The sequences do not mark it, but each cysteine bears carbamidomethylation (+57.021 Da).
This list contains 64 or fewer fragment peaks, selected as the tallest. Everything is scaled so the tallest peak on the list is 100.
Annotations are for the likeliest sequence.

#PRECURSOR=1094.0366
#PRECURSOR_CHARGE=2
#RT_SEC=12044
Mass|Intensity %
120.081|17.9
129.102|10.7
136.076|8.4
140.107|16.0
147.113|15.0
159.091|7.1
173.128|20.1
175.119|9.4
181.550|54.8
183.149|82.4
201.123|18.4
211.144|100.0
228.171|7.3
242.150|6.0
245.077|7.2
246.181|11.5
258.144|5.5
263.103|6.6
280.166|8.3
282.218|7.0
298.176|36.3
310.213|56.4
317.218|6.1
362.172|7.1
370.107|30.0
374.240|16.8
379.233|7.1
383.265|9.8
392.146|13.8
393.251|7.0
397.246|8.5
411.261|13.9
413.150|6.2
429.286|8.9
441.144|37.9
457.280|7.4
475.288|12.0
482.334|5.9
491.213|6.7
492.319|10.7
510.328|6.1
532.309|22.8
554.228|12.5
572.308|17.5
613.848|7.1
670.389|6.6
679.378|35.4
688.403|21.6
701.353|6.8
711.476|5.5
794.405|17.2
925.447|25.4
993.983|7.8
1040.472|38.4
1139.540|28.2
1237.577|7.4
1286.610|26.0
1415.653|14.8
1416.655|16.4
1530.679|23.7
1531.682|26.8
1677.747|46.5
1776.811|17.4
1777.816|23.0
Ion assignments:
ion	m/z
LP internal	211.14
LP-CO internal	183.15
PIV internal	310.21
y(15)	1677.75
y(10)	1040.47
b(3)	298.18
y(7)	679.38
y(11)	1139.54
y(14) 13C	1531.68
y(12)	1286.61
y(9)	925.45
y(14)	1530.68
y(16) 13C	1777.82
y(6)	532.31
a(2)	173.13
b(2)	201.12
immonium F	120.08
PIVFD internal	572.31
y(16)	1776.81
y(8)	794.41
y(4)	374.24
y(13) 13C	1416.66
y(1)	147.11
y(13)	1415.65
b(4)	411.26
FDE internal	392.15
y(5)	475.29
y(2)	246.18
b(5)-H2O	492.32
y(1)-H2O	129.10
a(4)	383.27
b(3)-H2O	280.17
y(18) 2+	993.98
y(5)-H2O	457.28
y(2)-H2O	228.17
DE internal	245.08
VFD internal	362.17
b(4)-H2O	393.25
PIVFDE internal	701.35
VFDE internal	491.21
FD internal	263.10
y(3)	317.22
b(5)	510.33
a(5)	482.33
Peptide call: SLPIVFDEFVDMDFGTGAVK - very high
Elemental formula: C101H151N21O31S
Error: -0.9 ppm
Source protein: Valine--tRNA ligase (VARS1, P26640)
Location: 572-591
Measured neutral mass: 2186.059 Da
Order not shown by the fragments: S1-L2

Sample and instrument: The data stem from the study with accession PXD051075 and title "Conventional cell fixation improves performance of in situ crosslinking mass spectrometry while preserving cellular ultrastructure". Species in the dataset: Escherichia coli and Homo sapiens. Recorded for this sample: strain: A549; material: cells; treatment: no fixation; dose: 1 mM labeling reagent; time: 30 min labeling; medium: Ham's F-12K with 10% FBS. The peptides result from digestion with trypsin. Instrument: Orbitrap Eclipse, HCD.